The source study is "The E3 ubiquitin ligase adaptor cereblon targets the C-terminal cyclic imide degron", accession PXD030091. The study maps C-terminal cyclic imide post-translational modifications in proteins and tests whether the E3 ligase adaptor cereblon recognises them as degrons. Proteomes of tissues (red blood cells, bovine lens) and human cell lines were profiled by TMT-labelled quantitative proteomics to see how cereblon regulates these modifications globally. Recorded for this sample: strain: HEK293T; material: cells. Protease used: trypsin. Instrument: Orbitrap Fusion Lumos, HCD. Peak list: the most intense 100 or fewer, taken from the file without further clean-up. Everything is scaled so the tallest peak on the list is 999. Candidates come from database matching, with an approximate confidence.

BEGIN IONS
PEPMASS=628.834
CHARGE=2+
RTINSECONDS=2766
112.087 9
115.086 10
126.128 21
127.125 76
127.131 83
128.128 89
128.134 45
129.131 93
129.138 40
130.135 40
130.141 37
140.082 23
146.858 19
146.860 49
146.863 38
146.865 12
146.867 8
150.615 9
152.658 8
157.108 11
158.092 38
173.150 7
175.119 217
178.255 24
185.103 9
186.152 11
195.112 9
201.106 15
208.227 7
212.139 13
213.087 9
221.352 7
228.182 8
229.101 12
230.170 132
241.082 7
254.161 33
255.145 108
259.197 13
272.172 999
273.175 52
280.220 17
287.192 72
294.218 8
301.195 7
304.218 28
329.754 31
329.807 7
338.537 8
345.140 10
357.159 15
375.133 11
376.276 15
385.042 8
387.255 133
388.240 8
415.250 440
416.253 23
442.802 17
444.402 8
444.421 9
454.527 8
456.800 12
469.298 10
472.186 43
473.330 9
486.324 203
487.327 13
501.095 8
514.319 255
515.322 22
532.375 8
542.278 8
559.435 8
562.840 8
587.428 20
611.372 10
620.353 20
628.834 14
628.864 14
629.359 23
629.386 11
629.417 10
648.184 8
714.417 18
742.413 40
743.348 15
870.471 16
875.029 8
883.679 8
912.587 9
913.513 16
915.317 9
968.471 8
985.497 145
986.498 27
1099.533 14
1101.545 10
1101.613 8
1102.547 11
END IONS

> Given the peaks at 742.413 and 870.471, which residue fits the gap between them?
The step is 128.058; glutamine (Q) has residue mass 128.059 and matches it.

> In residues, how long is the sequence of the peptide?
Number of residues: 9.

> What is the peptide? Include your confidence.
1. (+229.16)-GQVPMQDPR 0.99

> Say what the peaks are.
112.087 (immonium R-NH3) | 126.128 (tag reporter) | 127.125 (tag reporter) | 127.131 (tag reporter) | 128.128 (tag reporter) | 128.134 (tag reporter) | 129.131 (tag reporter) | 129.138 (tag reporter) | 130.135 (tag reporter) | 130.141 (tag reporter) | 157.108 (y1-H2O) | 158.092 (y1-NH3) | 175.119 (y1) | 201.106 (PM-CO internal) | 213.087 (DP internal) | 229.101 (PM internal) | 230.170 (whole tag) | 254.161 (y2-H2O) | 255.145 (y2-NH3) | 259.197 (a1) | 272.172 (y2) | 273.175 (y2 M+1) | 287.192 (b1) | 357.159 (PMQ internal) | 375.133 (MQD internal) | 387.255 (a2) | 415.250 (b2) | 416.253 (b2 M+1) | 472.186 (PMQD internal) | 486.324 (a3) | 487.327 (a3 M+1) | 514.319 (b3) | 515.322 (b3 M+1) | 611.372 (b4) | 628.834 (precursor 2+) | 714.417 (a5) | 742.413 (b5) | 743.348 (y6) | 870.471 (b6) | 968.471 (b7-NH3) | 985.497 (b7) | 986.498 (b7 M+1)

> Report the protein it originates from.
Cleavage stimulation factor subunit 2 (CSTF2, P33240, Homo sapiens), residues 295 to 303; the same sequence is also encoded elsewhere (other genes: 1).

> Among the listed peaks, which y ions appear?
y1, y2 and y6.

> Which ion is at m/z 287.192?
m/z 287.192 = b1; the first residue (G), charge 1+.